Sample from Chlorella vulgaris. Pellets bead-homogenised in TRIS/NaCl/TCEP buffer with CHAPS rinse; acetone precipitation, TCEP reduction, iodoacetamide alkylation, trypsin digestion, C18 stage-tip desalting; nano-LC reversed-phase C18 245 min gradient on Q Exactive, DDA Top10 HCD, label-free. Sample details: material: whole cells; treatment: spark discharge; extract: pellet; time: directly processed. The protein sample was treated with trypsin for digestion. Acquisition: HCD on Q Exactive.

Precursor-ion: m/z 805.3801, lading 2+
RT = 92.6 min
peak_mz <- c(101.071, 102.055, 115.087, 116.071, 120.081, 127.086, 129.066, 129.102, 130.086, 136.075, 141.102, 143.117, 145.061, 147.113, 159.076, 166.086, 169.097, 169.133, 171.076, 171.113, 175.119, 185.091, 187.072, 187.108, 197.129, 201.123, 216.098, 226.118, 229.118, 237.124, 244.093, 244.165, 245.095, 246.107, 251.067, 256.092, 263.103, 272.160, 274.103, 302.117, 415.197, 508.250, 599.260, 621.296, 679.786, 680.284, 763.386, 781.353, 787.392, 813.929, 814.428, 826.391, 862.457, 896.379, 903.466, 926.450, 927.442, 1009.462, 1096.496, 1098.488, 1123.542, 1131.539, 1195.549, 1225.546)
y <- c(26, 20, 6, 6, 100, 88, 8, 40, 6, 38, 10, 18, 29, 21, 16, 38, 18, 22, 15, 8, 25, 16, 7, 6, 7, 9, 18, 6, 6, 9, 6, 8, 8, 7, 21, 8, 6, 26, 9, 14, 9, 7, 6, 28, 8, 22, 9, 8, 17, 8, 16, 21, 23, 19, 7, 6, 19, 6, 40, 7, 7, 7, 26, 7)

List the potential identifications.
#1 GPM(ox)IVSIDASDDAFR, 0.98

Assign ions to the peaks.
immonium F = 120.081; a2 = 127.086; y10 = 1096.496; y11 = 1195.549; y1 = 175.119; y8 = 896.379; b3 = 302.117; b4 = 415.197; int. DAS = 274.103; y7 = 781.353; int. DAS-H2O = 256.092; y4 = 508.250; y9 = 1009.462

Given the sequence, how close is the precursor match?
Theory gives m/z 805.3800; the error is then +0.2 ppm.